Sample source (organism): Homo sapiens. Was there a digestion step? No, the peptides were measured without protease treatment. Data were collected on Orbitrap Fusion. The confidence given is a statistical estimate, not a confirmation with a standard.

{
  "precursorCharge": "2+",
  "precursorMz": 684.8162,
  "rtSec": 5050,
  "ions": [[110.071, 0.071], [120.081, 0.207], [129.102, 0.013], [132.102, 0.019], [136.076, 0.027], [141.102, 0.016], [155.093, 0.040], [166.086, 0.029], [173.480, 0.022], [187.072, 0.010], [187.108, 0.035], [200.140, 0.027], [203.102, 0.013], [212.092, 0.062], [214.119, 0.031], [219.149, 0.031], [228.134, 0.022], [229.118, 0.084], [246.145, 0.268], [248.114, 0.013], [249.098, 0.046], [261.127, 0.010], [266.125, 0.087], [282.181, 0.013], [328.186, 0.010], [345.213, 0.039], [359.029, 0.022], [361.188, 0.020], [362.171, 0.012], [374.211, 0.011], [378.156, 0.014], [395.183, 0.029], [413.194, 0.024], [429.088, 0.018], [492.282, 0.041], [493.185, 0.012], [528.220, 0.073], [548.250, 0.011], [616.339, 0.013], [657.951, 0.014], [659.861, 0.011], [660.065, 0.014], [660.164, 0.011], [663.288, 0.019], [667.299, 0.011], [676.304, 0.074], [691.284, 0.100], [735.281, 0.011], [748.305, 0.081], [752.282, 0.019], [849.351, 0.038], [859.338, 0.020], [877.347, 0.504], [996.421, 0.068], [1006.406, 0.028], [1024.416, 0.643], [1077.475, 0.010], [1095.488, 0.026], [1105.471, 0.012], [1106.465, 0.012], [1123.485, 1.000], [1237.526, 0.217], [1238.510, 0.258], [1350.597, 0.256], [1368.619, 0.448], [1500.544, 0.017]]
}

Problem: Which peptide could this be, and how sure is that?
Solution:
1. HQFDYGEFVNL (prob. 0.99)

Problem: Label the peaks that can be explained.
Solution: 132.10 y1, 246.15 y2, 345.21 y3, 492.28 y4, 266.13 b2, 413.19 b3, 528.22 b4, 691.28 b5, 748.31 b6, 877.35 b7, 1024.42 b8, 1123.49 b9, 1237.53 b10, 228.13 y2-H2O, 229.12 y2-NH3, 328.19 y3-NH3, 248.11 b2-H2O, 249.10 b2-NH3, 395.18 b3-H2O, 859.34 b7-H2O, 1006.41 b8-H2O, 1105.47 b9-H2O, 1106.47 b9-NH3, 663.29 a5, 849.35 a7, 996.42 a8, 1095.49 a9, 676.30 p-NH3 2+, 1368.62 p, 187.07 GE internal, 214.12 VN internal, 361.19 FVN internal, 110.07 imm(H), 120.08 imm(F), 136.08 imm(Y)

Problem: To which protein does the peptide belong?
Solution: E3 ubiquitin-protein ligase RNF138 (RNF138, Q8WVD3), residues 215 to 225.

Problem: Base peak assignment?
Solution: m/z: 1123.485 | Ion: b9 | Description: the first 9 residues (HQFDYGEFV), charge 1+

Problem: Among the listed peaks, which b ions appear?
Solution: b2, b3, b4, b5, b6, b7, b8, b9 and b10.